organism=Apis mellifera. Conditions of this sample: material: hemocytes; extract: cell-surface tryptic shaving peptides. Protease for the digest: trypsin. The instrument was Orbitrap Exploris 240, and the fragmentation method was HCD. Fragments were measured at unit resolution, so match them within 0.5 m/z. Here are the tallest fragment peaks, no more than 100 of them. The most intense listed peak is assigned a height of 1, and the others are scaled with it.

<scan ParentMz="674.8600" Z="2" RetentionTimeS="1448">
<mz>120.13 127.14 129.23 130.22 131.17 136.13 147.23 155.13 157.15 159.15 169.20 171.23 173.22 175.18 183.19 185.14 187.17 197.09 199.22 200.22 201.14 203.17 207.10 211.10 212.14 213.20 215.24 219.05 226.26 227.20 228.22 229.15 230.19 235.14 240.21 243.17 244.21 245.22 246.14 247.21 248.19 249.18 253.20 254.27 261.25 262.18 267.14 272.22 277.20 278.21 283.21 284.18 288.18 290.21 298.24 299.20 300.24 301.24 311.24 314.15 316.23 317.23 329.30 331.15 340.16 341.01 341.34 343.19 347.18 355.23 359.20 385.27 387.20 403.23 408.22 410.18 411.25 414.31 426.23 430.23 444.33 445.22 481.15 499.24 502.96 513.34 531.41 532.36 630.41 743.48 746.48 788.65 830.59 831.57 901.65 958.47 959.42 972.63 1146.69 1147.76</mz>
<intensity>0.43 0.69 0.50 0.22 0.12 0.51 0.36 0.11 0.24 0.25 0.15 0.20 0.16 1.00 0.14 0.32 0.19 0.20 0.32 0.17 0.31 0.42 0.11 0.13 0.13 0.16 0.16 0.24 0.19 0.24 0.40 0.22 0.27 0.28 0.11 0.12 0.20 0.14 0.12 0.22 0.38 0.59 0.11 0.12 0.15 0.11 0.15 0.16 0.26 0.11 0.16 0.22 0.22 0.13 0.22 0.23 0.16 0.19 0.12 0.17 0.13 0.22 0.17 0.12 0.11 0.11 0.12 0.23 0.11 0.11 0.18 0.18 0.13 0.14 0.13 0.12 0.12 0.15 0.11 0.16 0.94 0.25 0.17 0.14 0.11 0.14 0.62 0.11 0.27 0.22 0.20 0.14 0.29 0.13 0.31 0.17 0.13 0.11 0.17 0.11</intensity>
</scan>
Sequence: AMSSAASLVSPVTK (0.99)
Elemental formula: C57H101N15O20S | Monoisotopic mass: 1347.7068 Da | Mass error: -1.0 ppm | Share of listed intensity explained: 35% | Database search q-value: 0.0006 | Organism: Apis mellifera | Specificity: one end was not made by the enzyme
Labelled peaks:
ion	m/z
y1	147.23
y2	248.19
y3	347.18
y4	444.33
y5	531.41
y6	630.41
y7	743.48
y8	830.59
y9	901.65
y10	972.63
y12	1146.69
b2	203.17
b3	290.21
y1-H2O	129.23
y2-H2O	230.19
y3-H2O	329.30
y5-H2O	513.34
b2-H2O	185.14
b3-H2O	272.22
b4-H2O	359.20
b5-H2O	430.23
a2	175.18
y4 13C	445.22
y5 13C	532.36
y8 13C	831.57
y12 13C	1147.76